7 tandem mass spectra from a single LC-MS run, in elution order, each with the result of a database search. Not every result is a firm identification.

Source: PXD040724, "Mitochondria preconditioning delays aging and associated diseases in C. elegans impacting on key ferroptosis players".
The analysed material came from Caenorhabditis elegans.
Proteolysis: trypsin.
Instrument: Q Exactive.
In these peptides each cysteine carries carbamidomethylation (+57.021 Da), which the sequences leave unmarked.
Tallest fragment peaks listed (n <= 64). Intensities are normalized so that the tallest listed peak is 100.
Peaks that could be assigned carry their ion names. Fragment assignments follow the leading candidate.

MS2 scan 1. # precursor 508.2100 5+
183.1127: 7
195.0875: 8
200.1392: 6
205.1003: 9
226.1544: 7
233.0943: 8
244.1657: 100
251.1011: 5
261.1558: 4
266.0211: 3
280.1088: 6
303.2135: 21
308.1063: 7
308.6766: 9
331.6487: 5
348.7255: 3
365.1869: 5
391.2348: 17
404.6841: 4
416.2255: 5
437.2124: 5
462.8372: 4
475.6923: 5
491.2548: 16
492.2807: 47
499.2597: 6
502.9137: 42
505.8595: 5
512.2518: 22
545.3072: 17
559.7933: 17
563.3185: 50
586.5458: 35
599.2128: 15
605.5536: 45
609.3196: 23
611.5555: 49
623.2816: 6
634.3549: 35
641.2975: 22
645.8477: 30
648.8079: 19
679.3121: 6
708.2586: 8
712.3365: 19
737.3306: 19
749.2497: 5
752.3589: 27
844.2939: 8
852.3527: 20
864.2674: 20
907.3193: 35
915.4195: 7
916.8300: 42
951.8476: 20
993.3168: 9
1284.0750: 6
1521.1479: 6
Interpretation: none found
Precursor neutral mass: 2536.014 Da

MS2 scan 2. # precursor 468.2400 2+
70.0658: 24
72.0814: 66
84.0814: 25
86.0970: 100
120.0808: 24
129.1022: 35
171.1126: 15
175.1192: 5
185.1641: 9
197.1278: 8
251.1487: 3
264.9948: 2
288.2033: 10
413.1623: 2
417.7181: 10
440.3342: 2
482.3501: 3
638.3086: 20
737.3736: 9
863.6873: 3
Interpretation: unidentified
Precursor neutral mass: 934.465 Da

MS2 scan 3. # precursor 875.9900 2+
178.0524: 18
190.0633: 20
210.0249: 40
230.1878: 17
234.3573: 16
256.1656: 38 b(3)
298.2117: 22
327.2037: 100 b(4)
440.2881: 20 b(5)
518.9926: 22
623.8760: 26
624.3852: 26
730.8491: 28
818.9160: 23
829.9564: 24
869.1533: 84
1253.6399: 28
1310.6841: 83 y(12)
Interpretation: LAAAIGQIGSRPAYSFK isolated at M+1 (85%)
Modified residues: none; Formula: C80H128N22O22; Precursor neutral mass: 1749.965 Da (M+1 peak)

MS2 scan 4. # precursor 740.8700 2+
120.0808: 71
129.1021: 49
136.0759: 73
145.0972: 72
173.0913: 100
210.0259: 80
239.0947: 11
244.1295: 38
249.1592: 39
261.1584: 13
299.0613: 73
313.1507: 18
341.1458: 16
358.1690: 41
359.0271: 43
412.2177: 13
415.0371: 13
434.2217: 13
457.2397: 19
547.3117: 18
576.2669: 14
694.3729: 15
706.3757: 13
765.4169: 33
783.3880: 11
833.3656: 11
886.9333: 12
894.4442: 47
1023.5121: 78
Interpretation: not identified
Precursor neutral mass: 1479.725 Da

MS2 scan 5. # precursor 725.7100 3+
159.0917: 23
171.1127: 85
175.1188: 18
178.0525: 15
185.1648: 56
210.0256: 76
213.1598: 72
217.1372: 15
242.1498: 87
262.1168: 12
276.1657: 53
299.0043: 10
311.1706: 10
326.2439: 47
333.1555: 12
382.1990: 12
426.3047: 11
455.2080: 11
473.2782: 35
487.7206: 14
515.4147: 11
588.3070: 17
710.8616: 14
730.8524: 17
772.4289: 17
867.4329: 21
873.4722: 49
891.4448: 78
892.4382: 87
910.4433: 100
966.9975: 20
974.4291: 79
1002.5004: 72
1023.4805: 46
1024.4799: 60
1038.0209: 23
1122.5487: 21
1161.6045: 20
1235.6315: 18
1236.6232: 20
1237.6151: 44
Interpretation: no confident match
Precursor neutral mass: 2174.108 Da

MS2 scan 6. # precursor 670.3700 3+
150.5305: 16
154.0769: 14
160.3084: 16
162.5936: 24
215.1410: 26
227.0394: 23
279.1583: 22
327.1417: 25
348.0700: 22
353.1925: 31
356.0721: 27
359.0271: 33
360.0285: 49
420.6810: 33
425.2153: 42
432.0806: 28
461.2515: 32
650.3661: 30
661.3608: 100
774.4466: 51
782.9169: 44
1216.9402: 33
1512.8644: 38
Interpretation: no peptide assigned
Precursor neutral mass: 2008.088 Da

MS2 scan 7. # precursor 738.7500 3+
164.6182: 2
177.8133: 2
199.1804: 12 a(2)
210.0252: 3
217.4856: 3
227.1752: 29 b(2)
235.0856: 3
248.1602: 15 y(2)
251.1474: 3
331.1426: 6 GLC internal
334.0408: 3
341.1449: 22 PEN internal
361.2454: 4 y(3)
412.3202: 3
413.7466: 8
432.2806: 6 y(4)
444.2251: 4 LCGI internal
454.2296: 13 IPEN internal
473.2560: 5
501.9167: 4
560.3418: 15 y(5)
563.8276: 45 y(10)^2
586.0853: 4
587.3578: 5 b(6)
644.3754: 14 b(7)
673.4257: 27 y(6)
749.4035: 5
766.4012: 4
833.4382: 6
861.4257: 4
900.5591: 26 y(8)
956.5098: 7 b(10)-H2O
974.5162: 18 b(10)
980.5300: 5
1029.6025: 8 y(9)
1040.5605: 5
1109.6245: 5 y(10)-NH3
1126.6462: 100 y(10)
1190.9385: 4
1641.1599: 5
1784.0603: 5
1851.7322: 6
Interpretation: LLVGGFGLCGIPENLIQAITK isolated at M+1 (90%)
Modified residues: only the fixed ones; Formula: C101H169N25O28S; Precursor neutral mass: 2213.228 Da (M+1 peak)